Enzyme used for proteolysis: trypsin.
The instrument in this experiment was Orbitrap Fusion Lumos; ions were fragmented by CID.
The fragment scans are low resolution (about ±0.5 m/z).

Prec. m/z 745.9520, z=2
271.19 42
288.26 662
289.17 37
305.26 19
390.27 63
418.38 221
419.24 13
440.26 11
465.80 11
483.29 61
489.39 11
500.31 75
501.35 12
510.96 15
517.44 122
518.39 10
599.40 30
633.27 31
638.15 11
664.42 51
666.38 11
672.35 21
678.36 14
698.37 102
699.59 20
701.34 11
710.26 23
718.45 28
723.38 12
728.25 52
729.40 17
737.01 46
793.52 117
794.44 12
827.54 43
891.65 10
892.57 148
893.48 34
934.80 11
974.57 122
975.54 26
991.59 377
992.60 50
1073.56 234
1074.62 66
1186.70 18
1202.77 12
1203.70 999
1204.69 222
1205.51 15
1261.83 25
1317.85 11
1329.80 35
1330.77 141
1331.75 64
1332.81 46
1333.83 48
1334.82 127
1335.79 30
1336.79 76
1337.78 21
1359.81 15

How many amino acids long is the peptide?
A total of 10 residues.

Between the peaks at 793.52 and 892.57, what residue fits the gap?
Gap of 99.05 observed, consistent with residue mass 99.07 for valine (V).

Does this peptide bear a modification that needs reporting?
Yes. To be listed: a TMTpro tag on the N-terminus.

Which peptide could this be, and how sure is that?
[+304.2071]-IVFEVVPDLR, probability 99%

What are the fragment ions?
288.26 [y2], 500.31 [y4], 599.40 [y5], 698.37 [y6], 827.54 [y7], 974.57 [y8], 1073.56 [y9], 418.38 [b1], 517.44 [b2], 664.42 [b3], 793.52 [b4], 892.57 [b5], 991.59 [b6], 1203.70 [b8], 271.19 [y2-NH3], 483.29 [y4-NH3], 390.27 [a1], 737.01 [p-H2O++], 419.24 [b1 isotope], 501.35 [y4 isotope], 518.39 [b2 isotope], 794.44 [b4 isotope], 893.48 [b5 isotope], 975.54 [y8 isotope], 992.60 [b6 isotope], 1074.62 [y9 isotope], 1204.69 [b8 isotope]

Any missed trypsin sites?
None present.

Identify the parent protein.
receptor protein-tyrosine kinase (Alk, Q7KJ08), residues 422 to 431.